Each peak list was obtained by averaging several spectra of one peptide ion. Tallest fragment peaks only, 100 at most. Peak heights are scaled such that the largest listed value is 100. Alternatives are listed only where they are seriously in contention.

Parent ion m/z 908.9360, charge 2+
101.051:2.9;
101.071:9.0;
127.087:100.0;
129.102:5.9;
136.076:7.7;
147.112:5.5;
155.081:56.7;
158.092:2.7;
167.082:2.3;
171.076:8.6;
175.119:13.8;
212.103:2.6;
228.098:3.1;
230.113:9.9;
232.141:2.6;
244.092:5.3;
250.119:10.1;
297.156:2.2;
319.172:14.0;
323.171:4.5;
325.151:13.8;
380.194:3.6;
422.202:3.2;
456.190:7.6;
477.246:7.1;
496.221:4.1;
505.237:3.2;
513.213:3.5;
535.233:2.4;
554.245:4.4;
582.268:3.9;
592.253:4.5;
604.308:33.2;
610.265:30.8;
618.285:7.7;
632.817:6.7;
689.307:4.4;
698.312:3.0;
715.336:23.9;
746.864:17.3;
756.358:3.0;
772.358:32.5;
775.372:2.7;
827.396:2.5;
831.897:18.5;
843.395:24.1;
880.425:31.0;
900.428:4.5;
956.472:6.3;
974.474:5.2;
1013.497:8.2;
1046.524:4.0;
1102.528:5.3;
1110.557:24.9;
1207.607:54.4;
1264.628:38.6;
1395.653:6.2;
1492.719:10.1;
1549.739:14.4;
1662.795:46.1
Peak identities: 127.09: a2+, 155.08: b2+, 158.09: y1-NH3+, 171.08: int(P[+15.9949]G), 175.12: y1+, 232.14: y2+, 250.12: b3-H2O+, 297.16: a4+, 319.17: y3+, 325.15: b4+, 422.20: b5+, 456.19: int(P[+15.9949]GPMG), 496.22: int(PP[+15.9949]GPM), 505.24: y5+, 535.23: b6-H2O+, 582.27: a7+, 592.25: b7-H2O+, 604.31: y13++, 610.27: b7+, 618.29: y6+, 632.82: y14++, 689.31: b8-H2O+, 715.34: y7+, 746.86: y16++, 772.36: y8+, 775.37: y17++, 831.90: y18++, 843.40: y9+, 880.43: y19++, 900.43: parent-NH3++, 956.47: y10+, 974.47: b11+, 1013.50: y11+, 1102.53: b13+, 1110.56: y12+, 1207.61: y13+, 1264.63: y14+, 1492.72: y16+, 1549.74: y17+, 1662.80: y18+
Peptide call: GPP[+15.9949]GPMGPPGLAGPP[+15.9949]GESGR (good, 95%)
PTMs: oxidation on P3 and oxidation on P15 | Calculated monoisotopic mass: 1815.8574 Da | Explained intensity: 88%

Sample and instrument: Sample organism: Escherichia coli. Dissociation method: HCD.